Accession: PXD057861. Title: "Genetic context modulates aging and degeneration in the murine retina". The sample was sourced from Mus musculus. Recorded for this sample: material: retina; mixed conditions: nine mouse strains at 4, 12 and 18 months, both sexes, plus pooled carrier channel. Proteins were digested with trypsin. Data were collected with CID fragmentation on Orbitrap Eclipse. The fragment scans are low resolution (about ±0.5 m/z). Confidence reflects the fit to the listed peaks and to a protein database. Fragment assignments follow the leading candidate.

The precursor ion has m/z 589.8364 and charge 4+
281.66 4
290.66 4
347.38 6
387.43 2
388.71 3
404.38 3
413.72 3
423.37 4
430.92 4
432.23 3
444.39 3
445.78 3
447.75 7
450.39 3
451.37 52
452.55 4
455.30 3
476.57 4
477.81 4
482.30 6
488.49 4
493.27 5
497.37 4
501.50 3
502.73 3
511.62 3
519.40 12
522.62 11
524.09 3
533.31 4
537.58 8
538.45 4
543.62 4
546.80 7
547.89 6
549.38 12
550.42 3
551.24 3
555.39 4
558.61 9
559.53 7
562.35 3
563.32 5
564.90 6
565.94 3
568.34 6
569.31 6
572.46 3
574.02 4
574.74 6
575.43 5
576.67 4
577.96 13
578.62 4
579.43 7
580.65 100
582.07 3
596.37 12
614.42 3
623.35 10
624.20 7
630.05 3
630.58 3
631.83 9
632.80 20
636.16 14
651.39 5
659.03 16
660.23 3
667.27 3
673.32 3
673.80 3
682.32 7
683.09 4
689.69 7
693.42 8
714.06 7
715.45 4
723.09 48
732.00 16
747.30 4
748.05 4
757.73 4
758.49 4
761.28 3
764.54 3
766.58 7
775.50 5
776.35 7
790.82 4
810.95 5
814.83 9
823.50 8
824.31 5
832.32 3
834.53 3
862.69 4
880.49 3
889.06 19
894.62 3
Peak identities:
  451.37 y1
  580.65 y2
  693.42 y3
  894.62 y5
  519.40 b2
  596.37 b9++
  631.83 b10++
  732.00 b12++
  889.06 b15++
  723.09 b12-H2O++
  632.80 y9++ or b3
  452.55 y1 isotope
Matches:
  (+304.21)-TLLGSSDNVATVSNIEK(+304.21) | very high, 99%
Mods: a TMTpro tag on the N-terminus and a TMTpro tag on K17 | Precursor mass error: +1.0 ppm | Explained intensity: 41% | Neutral mass: 2355.316 Da